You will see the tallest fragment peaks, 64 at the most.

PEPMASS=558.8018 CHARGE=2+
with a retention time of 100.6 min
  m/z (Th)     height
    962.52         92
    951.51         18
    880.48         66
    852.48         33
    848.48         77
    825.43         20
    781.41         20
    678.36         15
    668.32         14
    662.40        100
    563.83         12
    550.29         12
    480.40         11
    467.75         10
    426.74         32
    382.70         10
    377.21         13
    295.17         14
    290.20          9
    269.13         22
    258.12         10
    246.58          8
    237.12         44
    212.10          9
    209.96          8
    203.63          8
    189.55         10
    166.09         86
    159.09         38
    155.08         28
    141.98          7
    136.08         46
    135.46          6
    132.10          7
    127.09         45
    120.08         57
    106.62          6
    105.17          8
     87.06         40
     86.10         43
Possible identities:
1) GPNWGRLVAF, probability 99%
Mods: none
Formula: C53H77N15O12
Mass error: +1.3 ppm
Intensity explained: 78%
Bond coverage: 7 of 9
Organism: Homo sapiens
Neutral mass: 1115.589 Da
Residues whose order the peaks leave open: G1-P2, G5-R6
Identified fragments: y1+ at 166.09; y2+ at 237.12; y6+ at 662.40; y7+ at 848.48; y8+ at 962.52; b2+ at 155.08; b3+ at 269.13; b6+ at 668.32; b7+ at 781.41; b8+ at 880.48; b9+ at 951.51; b7-NH3++ at 382.70; b9-NH3++ at 467.75; a2+ at 127.09; a8+ at 852.48; prec-NH3++ at 550.29; int(PN) at 212.10; imm(L/I) at 86.10; imm(N) at 87.06; imm(F) at 120.08; imm(W) at 159.09

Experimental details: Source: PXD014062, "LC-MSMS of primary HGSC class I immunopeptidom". Material from Homo sapiens was analysed. Survey of the MHC class I immunopeptidome of primary high-grade serous ovarian cancer tumors to find tumor-specific antigens, including those from non-exonic and aberrantly expressed sequences. Each tumor was analysed separately, with some tumors injected twice; there are no treatment or control groups. Sample conditions: material: ovarian tumor tissue; clinical group: high-grade serous ovarian carcinoma; extract: MHC class I immunoprecipitated peptides (W6/32). The peptides were measured without protease digestion. Data were collected on Q Exactive HF.